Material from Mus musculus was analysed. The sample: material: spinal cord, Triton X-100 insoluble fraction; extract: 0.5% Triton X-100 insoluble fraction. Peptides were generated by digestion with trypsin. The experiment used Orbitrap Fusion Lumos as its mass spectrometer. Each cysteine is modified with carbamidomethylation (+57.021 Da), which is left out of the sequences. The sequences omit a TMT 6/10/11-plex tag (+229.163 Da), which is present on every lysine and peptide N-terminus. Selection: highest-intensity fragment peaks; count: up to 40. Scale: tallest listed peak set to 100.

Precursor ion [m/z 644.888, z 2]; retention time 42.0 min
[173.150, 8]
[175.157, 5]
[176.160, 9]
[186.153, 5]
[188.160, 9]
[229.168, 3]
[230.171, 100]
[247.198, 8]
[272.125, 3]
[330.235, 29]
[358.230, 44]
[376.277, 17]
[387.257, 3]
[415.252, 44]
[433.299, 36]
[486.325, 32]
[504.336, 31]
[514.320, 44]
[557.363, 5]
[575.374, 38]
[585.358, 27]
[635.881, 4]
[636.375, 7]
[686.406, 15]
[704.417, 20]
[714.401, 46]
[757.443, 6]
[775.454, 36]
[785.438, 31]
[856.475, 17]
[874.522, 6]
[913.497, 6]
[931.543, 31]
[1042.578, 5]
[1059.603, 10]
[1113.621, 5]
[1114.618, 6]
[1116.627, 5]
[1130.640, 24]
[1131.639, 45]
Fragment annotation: y1 +K (376.277), y2 +G (433.299), y3 +A (504.336), y4 +A (575.374), y5 +E (704.417), y6 +A (775.454), y7 +V (874.522), y8 +G (931.543), b1 +Q (358.230), b2 +G (415.252), b3 +V (514.320), b4 +A (585.358), b5 +E (714.401), b6 +A (785.438), b7 +A (856.475), b8 +G (913.497), y4-H2O (557.363), y5-H2O (686.406), y6-H2O (757.443), a1 (330.235), a2 (387.257), a3 (486.325), p-H2O(2+) (635.881), p-NH3(2+) (636.375), internal AEA (272.125), intact tag (230.171)
Possible peptides:
1) QGVAEAAGK	0.99
PTMs: only the fixed ones
Molecular formula: C50[13C]8H99N13[15N]2O17
Monoisotopic mass: 1287.7552 Da
Matched intensity: 82%
Bonds covered: 8 of 8
Observed mass: 1287.761 Da
Order not fixed by the main ion series: none